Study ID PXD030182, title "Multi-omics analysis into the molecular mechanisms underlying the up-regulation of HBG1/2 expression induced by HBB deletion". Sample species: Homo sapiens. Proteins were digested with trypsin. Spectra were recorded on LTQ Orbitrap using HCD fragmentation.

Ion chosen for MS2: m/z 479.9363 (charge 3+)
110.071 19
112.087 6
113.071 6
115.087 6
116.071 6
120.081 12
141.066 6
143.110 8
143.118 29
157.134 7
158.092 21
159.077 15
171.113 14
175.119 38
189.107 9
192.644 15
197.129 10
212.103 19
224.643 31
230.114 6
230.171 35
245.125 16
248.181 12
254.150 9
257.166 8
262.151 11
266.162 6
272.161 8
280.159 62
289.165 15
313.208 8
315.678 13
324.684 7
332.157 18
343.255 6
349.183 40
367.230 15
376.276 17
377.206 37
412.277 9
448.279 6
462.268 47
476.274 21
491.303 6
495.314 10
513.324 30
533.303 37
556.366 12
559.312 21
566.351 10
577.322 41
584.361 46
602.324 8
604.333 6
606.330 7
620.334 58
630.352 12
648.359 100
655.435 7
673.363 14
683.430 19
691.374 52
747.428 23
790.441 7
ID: [TMT6plex]-M[Oxidation]VTAVASALSSR [99%]
Elemental formula: C57[13C]4H109N16[15N]O20S
Calculated monoisotopic mass: 1436.7860 Da
Precursor error: +0.7 ppm
Explained intensity: 71%
Cleavages seen: 11 of 11
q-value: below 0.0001
Source protein: Hemoglobin subunit gamma-1 (HBG1, P69891)
Protein positions: 134-145
Measured neutral mass: 1436.787 Da
Order not fixed by the main ion series: none
What each peak is: 648.36 = b4, 620.33 = y6, 691.37 = y7, 462.27 = y4, 584.36 = b4-CH4SO, 577.32 = b3, 349.18 = y3, 175.12 = y1, 533.30 = y5, 377.21 = b1, 230.17 = intact tag, 513.32 = b3-CH4SO, 143.12 = AV-CO internal, 747.43 = b5, 158.09 = y1-NH3, 476.27 = b2, 559.31 = b3-H2O, 212.10 = ASA-H2O internal, 683.43 = b5-CH4SO, 332.16 = y3-NH3, 245.13 = y2-NH3, 159.08 = AS internal, 171.11 = AV internal, 673.36 = y7-H2O, 630.35 = b4-H2O, 262.15 = y2, 254.15 = VTA-H2O internal, 412.28 = b2-CH4SO, 602.32 = y6-H2O, 272.16 = VTA internal, 790.44 = y8, 112.09 = imm(R-NH3), 448.28 = a2, 141.07 = AS-H2O internal, 230.11 = ASA internal